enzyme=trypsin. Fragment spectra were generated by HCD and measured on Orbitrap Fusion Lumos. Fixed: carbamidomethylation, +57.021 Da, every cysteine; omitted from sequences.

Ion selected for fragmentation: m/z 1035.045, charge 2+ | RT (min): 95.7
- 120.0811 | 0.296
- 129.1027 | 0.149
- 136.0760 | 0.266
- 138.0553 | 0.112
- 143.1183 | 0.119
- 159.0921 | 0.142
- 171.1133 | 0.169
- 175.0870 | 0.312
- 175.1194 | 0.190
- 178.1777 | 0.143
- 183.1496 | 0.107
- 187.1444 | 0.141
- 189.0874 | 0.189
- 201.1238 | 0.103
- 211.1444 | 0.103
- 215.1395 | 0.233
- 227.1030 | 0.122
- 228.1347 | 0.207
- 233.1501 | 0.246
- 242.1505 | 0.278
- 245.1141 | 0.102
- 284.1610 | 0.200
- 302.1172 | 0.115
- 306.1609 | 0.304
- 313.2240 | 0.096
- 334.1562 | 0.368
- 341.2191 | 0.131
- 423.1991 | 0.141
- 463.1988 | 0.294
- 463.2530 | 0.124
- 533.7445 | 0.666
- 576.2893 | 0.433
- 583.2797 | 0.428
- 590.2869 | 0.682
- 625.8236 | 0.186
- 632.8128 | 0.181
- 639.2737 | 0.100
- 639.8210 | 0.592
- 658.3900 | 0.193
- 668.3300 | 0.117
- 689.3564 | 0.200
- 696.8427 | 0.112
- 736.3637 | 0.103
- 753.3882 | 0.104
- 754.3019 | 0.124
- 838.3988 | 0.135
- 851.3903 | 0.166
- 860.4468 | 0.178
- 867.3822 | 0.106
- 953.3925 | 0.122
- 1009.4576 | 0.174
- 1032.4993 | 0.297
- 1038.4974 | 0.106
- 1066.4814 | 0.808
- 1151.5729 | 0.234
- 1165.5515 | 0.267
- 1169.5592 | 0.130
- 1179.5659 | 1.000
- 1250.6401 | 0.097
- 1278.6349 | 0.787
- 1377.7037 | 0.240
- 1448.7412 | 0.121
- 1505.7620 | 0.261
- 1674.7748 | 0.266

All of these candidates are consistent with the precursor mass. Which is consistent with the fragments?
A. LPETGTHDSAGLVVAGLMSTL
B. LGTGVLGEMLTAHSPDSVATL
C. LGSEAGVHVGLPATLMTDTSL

Option A. Matched b and y ion counts: 16 for A, 3 for B and 1 for C.

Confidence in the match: very strong
Annotation: y2 = 233.1501; b2 = 211.1444; b7 = 736.3637; b8 = 851.3903; b10 = 1009.4576; b11 = 1066.4814; b11(2+) = 533.7445; b12 = 1179.5659; b12(2+) = 590.2869; b13 = 1278.6349; b13(2+) = 639.8210; b14 = 1377.7037; b14(2+) = 689.3564; b15 = 1448.7412; b16 = 1505.7620; b16(2+) = 753.3882; y2-H2O = 215.1395; a2 = 183.1496; a12 = 1151.5729; a13 = 1250.6401; int(GL-CO) = 143.1183; int(GL) = 171.1133; int(ST) = 189.0874; int(PE) = 227.1030; int(VAG) = 228.1347; int(AGL) = 242.1505; int(AGLV) = 341.2191